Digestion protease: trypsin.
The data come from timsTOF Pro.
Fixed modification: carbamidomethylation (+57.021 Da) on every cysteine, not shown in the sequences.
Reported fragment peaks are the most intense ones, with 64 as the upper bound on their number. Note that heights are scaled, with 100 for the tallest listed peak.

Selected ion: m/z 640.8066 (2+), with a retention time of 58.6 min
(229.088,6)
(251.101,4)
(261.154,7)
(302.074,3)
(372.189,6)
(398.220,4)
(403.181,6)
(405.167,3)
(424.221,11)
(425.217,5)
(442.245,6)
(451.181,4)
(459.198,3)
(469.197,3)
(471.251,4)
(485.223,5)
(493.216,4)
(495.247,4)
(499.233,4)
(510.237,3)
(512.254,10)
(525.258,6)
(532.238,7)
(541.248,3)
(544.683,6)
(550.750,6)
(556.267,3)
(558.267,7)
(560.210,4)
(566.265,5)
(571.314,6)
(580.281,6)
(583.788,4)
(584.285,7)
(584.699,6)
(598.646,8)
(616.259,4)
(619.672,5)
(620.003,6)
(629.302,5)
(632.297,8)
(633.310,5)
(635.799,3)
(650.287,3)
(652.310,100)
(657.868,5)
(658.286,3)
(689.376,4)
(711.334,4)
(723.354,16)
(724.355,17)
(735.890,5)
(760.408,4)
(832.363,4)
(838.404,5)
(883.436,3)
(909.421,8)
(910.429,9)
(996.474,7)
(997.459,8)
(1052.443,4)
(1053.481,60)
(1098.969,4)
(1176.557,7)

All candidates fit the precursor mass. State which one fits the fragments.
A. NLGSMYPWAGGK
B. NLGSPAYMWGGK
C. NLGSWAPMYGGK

C
Count the b and y ions that match: 6 for A, 6 for B and 11 for C.

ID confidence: 99%
Ions assigned: 261.154 [y3], 372.189 [b4], 424.221 [y4], 541.248 [b5-NH3], 558.267 [b5], 583.788 [y11++], 629.302 [b6], 632.297 [p-NH3++], 652.310 [y6], 723.354 [y7], 909.421 [y8], 910.429 [y8 isotope], 996.474 [y9], 1053.481 [y10]